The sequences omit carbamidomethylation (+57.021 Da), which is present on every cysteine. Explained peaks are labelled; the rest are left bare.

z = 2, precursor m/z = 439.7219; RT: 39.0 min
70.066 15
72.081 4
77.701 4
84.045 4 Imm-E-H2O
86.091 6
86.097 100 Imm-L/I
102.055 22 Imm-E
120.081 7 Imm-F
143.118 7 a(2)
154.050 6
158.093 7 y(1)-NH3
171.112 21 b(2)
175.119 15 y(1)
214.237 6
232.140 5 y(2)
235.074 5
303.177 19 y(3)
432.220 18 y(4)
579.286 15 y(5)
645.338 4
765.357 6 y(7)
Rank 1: LGEFEAGR
Confidence in the match: almost certain, 99%
Calculated monoisotopic mass: 877.4294 Da | Share of listed intensity explained: 83% | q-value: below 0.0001 | Measured neutral mass: 877.429 Da | Stretches of unproven order: none

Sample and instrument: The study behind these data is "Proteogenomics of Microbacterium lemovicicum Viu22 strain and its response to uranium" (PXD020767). Derived from Microbacterium sp. LEw-1055. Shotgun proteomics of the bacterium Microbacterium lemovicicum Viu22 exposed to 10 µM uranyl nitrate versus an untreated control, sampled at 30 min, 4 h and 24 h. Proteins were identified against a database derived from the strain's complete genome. The sample: strain: Viu22. Digestion of the proteins employed trypsin. Mass spectrometer used: Q Exactive HF.